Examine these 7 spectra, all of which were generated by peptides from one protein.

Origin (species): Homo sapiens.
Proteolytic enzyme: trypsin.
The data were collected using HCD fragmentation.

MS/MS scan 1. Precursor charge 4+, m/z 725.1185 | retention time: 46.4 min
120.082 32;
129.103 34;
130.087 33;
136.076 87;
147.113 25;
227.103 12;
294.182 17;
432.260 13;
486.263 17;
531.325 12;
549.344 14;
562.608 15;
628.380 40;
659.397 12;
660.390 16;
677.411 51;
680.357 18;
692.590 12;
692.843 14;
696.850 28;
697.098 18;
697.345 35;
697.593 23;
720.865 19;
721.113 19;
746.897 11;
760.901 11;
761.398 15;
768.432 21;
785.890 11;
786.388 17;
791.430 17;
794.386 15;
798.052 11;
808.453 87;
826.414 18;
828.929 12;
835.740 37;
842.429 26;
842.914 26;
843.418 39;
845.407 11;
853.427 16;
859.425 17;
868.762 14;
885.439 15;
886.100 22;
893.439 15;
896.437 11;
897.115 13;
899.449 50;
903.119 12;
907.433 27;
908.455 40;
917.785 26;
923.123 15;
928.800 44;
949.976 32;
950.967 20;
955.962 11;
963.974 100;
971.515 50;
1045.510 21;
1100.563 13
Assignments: {"y1": 147.113, "y2": 294.182, "y5": 677.411, "y6": 808.453, "y7": 971.515, "y7++": 486.263, "y8": 1100.563, "y20+++": 853.427, "y21+++": 896.437, "y22+++": 928.800, "y22++++": 696.850, "b13++": 760.901, "b14++": 842.429, "b15++": 899.449, "b16++": 963.974, "b17++": 1045.510, "b17+++": 697.345, "b20+++": 835.740, "b21+++": 868.762, "b22+++": 917.785, "y1-H2O": 129.103, "y1-NH3": 130.087, "y5-NH3": 660.390, "y6-NH3": 791.430, "p-NH3++++": 720.865, "PE internal": 227.103, "imm F": 120.082, "imm Y": 136.076, "y22++++ isotope": 697.098, "p-NH3++++ isotope": 721.113, "b13++ isotope": 761.398}
Possible sequences:
1) LPESLRATYREGFYNEYMQRVFK: near certain, 99%

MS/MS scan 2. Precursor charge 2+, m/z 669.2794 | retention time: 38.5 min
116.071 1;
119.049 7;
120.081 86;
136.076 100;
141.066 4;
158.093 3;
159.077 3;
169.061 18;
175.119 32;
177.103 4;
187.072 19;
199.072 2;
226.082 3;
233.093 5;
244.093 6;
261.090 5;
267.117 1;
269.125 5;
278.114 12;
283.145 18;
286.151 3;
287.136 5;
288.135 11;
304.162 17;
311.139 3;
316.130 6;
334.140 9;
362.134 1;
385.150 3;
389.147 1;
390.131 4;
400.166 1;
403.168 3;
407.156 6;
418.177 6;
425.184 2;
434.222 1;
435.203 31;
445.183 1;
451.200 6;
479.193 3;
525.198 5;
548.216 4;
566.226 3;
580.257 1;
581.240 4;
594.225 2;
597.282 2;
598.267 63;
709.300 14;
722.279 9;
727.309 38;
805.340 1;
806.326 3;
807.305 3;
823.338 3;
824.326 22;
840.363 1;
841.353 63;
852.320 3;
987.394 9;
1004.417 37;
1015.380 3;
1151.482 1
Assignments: {"y1": 175.119, "y2": 304.162, "y3": 435.203, "y4": 598.267, "y5": 727.309, "y6": 841.353, "y7": 1004.417, "y8": 1151.482, "b2": 187.072, "b3": 334.140, "y1-NH3": 158.093, "y2-H2O": 286.151, "y2-NH3": 287.136, "y3-NH3": 418.177, "y4-H2O": 580.257, "y4-NH3": 581.240, "y5-H2O": 709.300, "y6-H2O": 823.338, "y6-NH3": 824.326, "y7-NH3": 987.394, "b2-H2O": 169.061, "b3-H2O": 316.130, "b4-H2O": 479.193, "b5-NH3": 594.225, "b6-H2O": 722.279, "a2": 159.077, "NE-H2O internal": 226.082, "NE internal": 244.093, "MQ[Deamidated] internal": 261.090, "YN internal": 278.114, "FY-CO internal": 283.145, "FY internal": 311.139, "YNE-H2O internal": 389.147, "YNE internal": 407.156, "FYN internal": 425.184, "imm F": 120.081, "imm Y": 136.076}
Possible sequences:
1) EGFYNEYMQ[Deamidated]R: near certain, 99%

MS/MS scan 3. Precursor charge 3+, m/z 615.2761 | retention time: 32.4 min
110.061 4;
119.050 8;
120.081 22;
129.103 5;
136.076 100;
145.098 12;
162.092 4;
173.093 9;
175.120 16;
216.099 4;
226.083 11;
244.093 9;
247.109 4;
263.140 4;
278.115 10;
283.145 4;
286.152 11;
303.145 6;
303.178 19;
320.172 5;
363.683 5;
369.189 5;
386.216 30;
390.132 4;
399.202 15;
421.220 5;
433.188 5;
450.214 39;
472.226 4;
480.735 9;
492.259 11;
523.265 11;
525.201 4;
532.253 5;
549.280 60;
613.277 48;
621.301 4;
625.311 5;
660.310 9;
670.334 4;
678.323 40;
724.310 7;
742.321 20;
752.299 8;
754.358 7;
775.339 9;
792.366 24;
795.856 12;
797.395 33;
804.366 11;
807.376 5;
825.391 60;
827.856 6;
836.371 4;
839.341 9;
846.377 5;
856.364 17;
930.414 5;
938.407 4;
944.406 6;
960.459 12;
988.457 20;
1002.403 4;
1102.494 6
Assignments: {"y1": 175.120, "y2": 303.178, "y3": 450.214, "y4": 613.277, "y5": 742.321, "y6": 856.364, "y12++": 836.371, "b2": 173.093, "b4": 492.259, "b5": 621.301, "b6": 678.323, "b7": 825.391, "b8": 988.457, "b9": 1102.494, "y2-NH3": 286.152, "y3-CH4SO": 386.216, "y3-NH3": 433.188, "y4-CH4SO": 549.280, "y5-H2O": 724.310, "y6-CH4SO": 792.366, "y6-NH3": 839.341, "y7-NH3": 1002.403, "y12-CH4SO++": 804.366, "y12-NH3++": 827.856, "b6-H2O": 660.310, "b7-H2O": 807.376, "a2": 145.098, "a7": 797.395, "a8": 960.459, "NE-CO internal": 216.099, "NE-H2O internal": 226.083, "NE internal": 244.093, "YN internal": 278.115, "YR internal": 320.172, "TYR internal": 421.220, "imm F": 120.081, "imm Y": 136.076}
Possible sequences:
1) ATYREGFYNEYM[Oxidation]QR: near certain, 99%

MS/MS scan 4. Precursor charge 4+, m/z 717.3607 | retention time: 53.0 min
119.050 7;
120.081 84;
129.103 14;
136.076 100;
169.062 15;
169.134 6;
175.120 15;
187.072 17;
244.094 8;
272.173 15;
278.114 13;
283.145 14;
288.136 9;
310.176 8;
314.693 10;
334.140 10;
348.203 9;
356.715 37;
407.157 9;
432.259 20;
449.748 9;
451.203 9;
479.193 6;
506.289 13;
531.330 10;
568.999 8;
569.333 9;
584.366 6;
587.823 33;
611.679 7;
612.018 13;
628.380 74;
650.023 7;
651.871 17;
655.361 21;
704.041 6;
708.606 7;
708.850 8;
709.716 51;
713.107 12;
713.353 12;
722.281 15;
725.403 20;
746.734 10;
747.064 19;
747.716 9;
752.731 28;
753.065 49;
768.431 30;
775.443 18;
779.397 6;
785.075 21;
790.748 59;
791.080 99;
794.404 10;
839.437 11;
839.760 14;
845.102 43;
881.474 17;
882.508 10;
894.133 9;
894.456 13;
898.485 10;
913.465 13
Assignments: {"y1": 175.120, "y2": 272.173, "y5": 584.366, "y6++": 356.715, "y8": 898.485, "y8++": 449.748, "y9++": 506.289, "y10++": 587.823, "y11++": 651.871, "y12++": 725.403, "y14+++": 568.999, "y15+++": 611.679, "y16+++": 655.361, "y17+++": 709.716, "y18+++": 752.731, "y19+++": 790.748, "y20+++": 845.102, "y21+++": 894.133, "b2": 187.072, "b3": 334.140, "y6-NH3++": 348.203, "b2-H2O": 169.062, "b4-H2O": 479.193, "b6-H2O": 722.281, "p-NH3++++": 713.107, "NE internal": 244.094, "YN internal": 278.114, "YNE internal": 407.157, "imm F": 120.081, "imm Y": 136.076, "y14+++ isotope": 569.333, "y15+++ isotope": 612.018, "p-NH3++++ isotope": 713.353, "y18+++ isotope": 753.065, "y19+++ isotope": 791.080}
Possible sequences:
1) EGFYNEYMQRVFKYLGEQGVRPR: near certain, 99%

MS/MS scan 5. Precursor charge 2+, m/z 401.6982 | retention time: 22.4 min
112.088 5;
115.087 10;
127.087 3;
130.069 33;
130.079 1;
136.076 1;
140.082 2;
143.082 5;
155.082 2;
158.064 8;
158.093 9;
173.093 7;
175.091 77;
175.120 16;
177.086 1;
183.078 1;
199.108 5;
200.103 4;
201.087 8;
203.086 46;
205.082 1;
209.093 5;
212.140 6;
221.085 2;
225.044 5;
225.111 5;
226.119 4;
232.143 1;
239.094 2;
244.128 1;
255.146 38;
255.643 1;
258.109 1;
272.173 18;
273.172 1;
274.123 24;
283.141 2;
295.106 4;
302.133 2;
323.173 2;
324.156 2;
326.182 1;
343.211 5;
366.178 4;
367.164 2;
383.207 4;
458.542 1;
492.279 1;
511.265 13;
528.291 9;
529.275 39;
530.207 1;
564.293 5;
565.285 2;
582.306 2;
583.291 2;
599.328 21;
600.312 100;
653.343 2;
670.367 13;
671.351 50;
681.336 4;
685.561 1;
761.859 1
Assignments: {"y1": 175.120, "y2": 272.173, "y3": 343.211, "y5": 529.275, "y6": 600.312, "y7": 671.351, "b2": 203.086, "b3": 274.123, "y1-NH3": 158.093, "y2-NH3": 255.146, "y3-NH3": 326.182, "y4-NH3": 383.207, "y6-NH3": 583.291, "a2": 175.091, "AA-CO internal": 115.087, "AA internal": 143.082, "AQ[Deamidated]-CO internal": 173.093, "AQ[Deamidated] internal": 201.087, "GAP internal": 226.119, "AQ[Deamidated]G internal": 258.109, "imm R-NH3": 112.088}
Possible sequences:
1) MAAQ[Deamidated]GAPR: near certain, 99%

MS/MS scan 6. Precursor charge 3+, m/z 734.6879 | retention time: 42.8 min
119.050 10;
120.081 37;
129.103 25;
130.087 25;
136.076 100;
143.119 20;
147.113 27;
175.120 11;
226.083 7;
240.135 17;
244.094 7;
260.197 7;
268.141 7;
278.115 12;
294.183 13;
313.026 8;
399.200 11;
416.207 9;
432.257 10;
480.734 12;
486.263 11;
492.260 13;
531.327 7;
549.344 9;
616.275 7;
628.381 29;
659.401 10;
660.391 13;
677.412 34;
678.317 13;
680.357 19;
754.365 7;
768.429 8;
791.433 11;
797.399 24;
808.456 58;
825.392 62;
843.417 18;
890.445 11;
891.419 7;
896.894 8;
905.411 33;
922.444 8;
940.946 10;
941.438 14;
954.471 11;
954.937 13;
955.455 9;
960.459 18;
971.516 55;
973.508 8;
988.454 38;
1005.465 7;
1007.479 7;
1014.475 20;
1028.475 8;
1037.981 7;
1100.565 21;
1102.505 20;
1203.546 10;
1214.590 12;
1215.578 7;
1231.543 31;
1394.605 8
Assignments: {"y1": 147.113, "y2": 294.183, "y4": 549.344, "y5": 677.412, "y6": 808.456, "y7": 971.516, "y7++": 486.263, "y8": 1100.565, "y9": 1214.590, "b4": 492.260, "b6": 678.317, "b7": 825.392, "b8": 988.454, "b9": 1102.505, "b10": 1231.543, "b10++": 616.275, "b11": 1394.605, "b14++": 905.411, "b15++": 954.937, "b16++": 1028.475, "y1-H2O": 129.103, "y1-NH3": 130.087, "y5-NH3": 660.391, "y6-NH3": 791.433, "y11-NH3++": 754.365, "b14-NH3++": 896.894, "a7": 797.399, "a8": 960.459, "a10": 1203.546, "NE-H2O internal": 226.083, "NE internal": 244.094, "YN internal": 278.115, "MQR internal": 416.207, "imm F": 120.081, "imm Y": 136.076}
Possible sequences:
1) ATYREGFYNEYMQRVFK: near certain, 99%

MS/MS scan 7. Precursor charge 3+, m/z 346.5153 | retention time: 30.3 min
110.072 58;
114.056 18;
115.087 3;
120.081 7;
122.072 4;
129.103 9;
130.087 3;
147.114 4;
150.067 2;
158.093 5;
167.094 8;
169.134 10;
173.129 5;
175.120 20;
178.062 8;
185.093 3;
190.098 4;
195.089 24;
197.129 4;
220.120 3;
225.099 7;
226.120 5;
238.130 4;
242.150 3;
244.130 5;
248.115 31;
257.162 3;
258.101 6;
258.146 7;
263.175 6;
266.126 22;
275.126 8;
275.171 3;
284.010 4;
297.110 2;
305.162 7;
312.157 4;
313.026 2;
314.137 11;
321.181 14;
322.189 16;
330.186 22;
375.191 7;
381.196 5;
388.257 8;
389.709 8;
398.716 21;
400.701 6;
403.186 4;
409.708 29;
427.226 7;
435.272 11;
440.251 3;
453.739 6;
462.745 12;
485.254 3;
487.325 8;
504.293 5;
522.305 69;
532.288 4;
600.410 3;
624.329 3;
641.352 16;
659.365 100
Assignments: {"y1": 175.120, "y2": 322.189, "y3": 435.272, "y4": 522.305, "y5": 659.365, "y5++": 330.186, "y6++": 398.716, "y7++": 427.226, "y8++": 462.745, "b1": 114.056, "b2": 185.093, "y1-NH3": 158.093, "y2-NH3": 305.162, "y4-H2O": 504.293, "y5-H2O": 641.352, "y5-H2O++": 321.181, "y6-H2O++": 389.709, "y8-H2O++": 453.739, "GH-CO internal": 167.094, "GH internal": 195.089, "HS internal": 225.099, "AGH internal": 266.126, "HH internal": 275.126, "AGHH internal": 403.186, "HSLF internal": 485.254, "imm H": 110.072, "imm F": 120.081}
Possible sequences:
1) [Acetyl]-AAGHHSLFR: near certain, 99%

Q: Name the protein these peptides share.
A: Phosphoethanolamine/phosphocholine phosphatase (PHOSPHO1, Q8TCT1).

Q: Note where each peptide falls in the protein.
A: MAAQGAPR (19-26), LPESLRATYREGFYNEYMQRVFK (55-77), ATYREGFYNEYMQR (61-74), ATYREGFYNEYMQRVFK (61-77), EGFYNEYMQR (65-74), EGFYNEYMQRVFKYLGEQGVRPR (65-87), AAGHHSLFR (135-143).

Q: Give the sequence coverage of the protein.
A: Coverage: 50 of 267 residues, 19%.